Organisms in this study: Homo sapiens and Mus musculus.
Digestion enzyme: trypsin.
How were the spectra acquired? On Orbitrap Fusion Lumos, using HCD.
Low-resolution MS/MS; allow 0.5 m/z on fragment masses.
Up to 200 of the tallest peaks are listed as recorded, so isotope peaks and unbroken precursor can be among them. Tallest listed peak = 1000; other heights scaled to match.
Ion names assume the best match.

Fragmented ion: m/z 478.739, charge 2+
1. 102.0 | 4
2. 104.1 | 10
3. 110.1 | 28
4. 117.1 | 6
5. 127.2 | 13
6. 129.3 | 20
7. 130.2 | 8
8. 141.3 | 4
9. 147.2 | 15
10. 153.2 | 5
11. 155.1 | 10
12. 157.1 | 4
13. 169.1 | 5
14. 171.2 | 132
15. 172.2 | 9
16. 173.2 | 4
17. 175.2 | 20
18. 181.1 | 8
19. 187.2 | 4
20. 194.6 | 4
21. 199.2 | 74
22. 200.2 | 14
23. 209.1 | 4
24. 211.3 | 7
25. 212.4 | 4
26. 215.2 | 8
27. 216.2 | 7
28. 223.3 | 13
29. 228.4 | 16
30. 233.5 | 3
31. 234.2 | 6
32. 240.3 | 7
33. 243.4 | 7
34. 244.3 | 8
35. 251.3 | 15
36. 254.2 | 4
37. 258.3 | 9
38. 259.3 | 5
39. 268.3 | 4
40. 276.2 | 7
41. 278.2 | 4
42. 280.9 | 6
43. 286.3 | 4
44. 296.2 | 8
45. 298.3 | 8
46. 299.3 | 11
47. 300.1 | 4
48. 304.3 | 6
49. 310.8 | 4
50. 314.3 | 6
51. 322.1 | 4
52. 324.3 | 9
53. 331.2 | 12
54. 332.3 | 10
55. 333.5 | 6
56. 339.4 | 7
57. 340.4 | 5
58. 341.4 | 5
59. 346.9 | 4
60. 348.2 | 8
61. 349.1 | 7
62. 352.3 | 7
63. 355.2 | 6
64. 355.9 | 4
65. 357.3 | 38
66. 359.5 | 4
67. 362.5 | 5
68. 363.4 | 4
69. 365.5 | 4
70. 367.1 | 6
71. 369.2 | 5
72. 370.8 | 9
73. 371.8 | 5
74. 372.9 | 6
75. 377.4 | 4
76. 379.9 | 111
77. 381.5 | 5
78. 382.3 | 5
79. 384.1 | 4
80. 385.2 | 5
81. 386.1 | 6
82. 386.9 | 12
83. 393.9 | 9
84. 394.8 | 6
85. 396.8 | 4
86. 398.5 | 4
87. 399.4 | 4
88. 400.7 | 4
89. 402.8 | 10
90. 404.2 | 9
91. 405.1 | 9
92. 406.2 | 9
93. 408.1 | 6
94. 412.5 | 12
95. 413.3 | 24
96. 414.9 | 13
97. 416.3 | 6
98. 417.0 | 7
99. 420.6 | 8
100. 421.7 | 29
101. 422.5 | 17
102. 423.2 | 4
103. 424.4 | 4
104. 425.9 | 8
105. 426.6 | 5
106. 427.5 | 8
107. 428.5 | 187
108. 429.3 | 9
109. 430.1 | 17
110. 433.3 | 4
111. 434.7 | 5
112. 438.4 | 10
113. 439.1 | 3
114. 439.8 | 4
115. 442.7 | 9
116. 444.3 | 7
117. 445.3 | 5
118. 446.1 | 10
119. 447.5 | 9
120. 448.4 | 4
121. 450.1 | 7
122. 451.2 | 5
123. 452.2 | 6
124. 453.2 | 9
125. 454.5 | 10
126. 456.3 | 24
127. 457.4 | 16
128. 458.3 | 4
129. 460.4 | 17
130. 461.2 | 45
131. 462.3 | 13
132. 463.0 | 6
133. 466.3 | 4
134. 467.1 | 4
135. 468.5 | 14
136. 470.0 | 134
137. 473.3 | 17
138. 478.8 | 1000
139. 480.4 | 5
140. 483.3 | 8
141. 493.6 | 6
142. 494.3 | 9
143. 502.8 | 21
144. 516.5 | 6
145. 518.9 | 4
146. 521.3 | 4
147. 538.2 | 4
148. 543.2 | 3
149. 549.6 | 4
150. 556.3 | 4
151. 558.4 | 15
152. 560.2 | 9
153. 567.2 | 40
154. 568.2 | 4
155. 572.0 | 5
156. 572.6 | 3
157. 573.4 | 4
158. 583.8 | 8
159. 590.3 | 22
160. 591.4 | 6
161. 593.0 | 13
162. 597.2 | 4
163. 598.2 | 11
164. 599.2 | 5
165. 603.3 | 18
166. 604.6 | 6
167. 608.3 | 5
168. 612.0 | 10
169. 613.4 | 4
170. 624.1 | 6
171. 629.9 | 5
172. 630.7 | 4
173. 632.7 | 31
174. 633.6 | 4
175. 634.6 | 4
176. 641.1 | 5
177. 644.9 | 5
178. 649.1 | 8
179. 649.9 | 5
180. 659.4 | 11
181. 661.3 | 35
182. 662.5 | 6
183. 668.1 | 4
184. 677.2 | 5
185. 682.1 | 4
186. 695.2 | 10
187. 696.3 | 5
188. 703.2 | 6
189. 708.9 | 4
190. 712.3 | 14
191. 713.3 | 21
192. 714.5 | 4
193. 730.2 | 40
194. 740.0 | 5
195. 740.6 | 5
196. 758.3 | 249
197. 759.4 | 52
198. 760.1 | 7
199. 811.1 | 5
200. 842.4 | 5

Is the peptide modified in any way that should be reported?
None to report.

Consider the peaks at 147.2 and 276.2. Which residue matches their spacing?
Peak-to-peak difference 129.0; matches glutamate (E), residue mass 129.0.

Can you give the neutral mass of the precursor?
Neutral mass = 2 × (m/z − 1.00728) = 955.463 Da.

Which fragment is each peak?
147.2 y1, 171.2 a2, 181.1 b2-H2O, 199.2 b2, 276.2 y2, 296.2 b3, 367.1 b4, 379.9 y7++, 404.2 y3, 428.5 y8++, 461.2 y4, 462.3 y4 isotope, 470.0 p-H2O++, 590.3 y5, 591.4 y5 isotope, 661.3 y6, 662.5 y6 isotope, 758.3 y7, 759.4 y7 isotope

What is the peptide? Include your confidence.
{"TPPAEGQEK": "near certain"}

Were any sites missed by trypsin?
It has none.

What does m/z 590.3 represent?
m/z: 590.3 | Ion: y5 | Description: the last 5 residues (EGQEK), charge 1+

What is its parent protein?
Translin-associated protein X (Tsnax, Q9QZE7, Mus musculus), residues 165 to 173.

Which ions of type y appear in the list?
y1, y2, y3, y4, y5, y6, y7 and y8.